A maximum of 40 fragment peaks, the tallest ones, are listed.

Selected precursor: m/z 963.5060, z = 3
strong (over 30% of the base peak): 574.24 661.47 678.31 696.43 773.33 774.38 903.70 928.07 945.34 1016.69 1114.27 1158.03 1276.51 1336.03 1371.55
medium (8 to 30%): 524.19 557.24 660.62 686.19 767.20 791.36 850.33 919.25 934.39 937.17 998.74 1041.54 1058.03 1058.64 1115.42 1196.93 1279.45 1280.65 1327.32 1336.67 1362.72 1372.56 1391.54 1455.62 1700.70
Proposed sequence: GLASPAYLSLSSEDPVLTALELSNELAK (strong, 90%)
Precursor mass error: -3.6 ppm; Cleavages seen: 14 of 27; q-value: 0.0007; Protein match: Short transient receptor potential channel 3 (Trpc3, Q9QZC1); Species: Mus musculus; Observed mass: 2887.496 Da
Fragment ions: 1158.03 [b23(2+)], 1371.55 [b27(2+)], 1336.03 [b26(2+)], 928.07 [b19-H2O(2+)], 574.24 [y5], 661.47 [y6], 1016.69 [y9], 903.70 [y8], 1276.51 [b13], 773.33 [b8], 696.43 [b14(2+)], 1700.70 [b17], 1280.65 [y24(2+)], 1058.03 [b21(2+)], 1279.45 [b25(2+)], 1327.32 [b26-H2O(2+)], 1196.93 [y22(2+)], 1362.72 [b27-H2O(2+)], 1058.64 [y20(2+)], 1391.54 [b14], 557.24 [y5-NH3], 937.17 [b19(2+)]

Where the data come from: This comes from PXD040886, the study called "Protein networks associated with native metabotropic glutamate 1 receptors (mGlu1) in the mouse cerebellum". Source organism: Mus musculus. Digestion protease: trypsin. Setup: LTQ Orbitrap, CID. MS2 resolution: low (0.5 m/z tolerance).